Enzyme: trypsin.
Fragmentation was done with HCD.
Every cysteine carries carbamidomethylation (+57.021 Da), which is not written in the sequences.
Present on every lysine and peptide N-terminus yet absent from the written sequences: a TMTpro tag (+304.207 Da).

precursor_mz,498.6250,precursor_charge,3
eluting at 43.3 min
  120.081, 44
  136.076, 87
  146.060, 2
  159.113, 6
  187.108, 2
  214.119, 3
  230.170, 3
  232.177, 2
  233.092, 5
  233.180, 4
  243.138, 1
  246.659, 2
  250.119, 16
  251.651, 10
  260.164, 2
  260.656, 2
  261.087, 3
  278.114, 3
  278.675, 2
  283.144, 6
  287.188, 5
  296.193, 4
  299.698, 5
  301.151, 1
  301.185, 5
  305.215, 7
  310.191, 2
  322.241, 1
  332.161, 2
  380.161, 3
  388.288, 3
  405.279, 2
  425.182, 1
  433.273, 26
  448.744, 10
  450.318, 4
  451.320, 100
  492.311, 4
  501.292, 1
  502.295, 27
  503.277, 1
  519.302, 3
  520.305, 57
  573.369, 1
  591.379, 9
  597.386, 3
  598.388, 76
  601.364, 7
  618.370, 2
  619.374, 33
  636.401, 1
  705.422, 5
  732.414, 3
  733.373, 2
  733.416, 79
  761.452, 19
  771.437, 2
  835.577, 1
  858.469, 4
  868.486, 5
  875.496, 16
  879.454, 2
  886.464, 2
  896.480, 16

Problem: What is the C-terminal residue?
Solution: Lysine, K.

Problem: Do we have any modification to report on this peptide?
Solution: Nope.

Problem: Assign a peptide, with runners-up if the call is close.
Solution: QSVNYFK
Probability correct: 99%
Also possible: none found

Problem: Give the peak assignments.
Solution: immonium F 120.08, immonium Y 136.08, int SV-CO 159.11, int SV 187.11, int VN 214.12, int NY-CO 250.12, int NY 278.11, y2^2+ 299.70, int SVN 301.15, intact tag 305.22, a1 405.28, int NYF 425.18, b1 433.27, y1 451.32, a2 492.31, b2-H2O 502.30, b2-NH3 503.28, b2 520.31, a3 591.38, y2 598.39, b3-H2O 601.36, b3 619.37, a4 705.42, b4 733.42, y3 761.45, y4-NH3 858.47, a5 868.49, y4 875.50, b5-NH3 879.45, b5 896.48

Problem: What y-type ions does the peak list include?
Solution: y1, y2, y3 and y4.

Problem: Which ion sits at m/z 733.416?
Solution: m/z 733.416 is identified as b4, representing the first 4 residues (QSVN), charge 1+.

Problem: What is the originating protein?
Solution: A-kinase anchor protein 13 (Akap13, E9Q394), residues 2069 to 2075; number of other genes with the same peptide: 1.

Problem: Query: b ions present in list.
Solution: b1, b2, b3, b4 and b5.